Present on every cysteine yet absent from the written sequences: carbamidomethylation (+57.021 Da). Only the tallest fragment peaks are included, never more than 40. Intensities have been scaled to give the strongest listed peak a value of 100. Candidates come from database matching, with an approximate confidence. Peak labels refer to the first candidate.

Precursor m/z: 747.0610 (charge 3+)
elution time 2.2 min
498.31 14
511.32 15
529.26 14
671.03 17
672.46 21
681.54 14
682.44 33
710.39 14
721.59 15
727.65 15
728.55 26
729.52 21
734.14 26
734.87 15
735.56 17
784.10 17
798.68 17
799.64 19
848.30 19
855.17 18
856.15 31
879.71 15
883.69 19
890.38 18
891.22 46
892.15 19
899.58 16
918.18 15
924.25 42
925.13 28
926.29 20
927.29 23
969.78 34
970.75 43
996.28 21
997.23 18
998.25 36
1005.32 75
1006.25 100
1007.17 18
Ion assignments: 682.44 -> y6+ | 799.64 -> y15++ | 856.15 -> y16++ +I | 891.22 -> y17++ +A | 927.29 -> y18++ +A | 970.75 -> y19++ +S | 1006.25 -> y20++ +A | 529.26 -> b6+ | 511.32 -> b6-H2O+
Match: DIASAAIDLSDGLISDLGH(ox)IVK
Certainty: 20%
Next best: DIASAAIDISDGLISDLGH(ox)IVK (20%); other (60%)
Neutral mass: 2238.161 Da

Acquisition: Protease for the digest: trypsin. Instrument used: LTQ Orbitrap Velos. The fragment scans are low resolution (about ±0.5 m/z).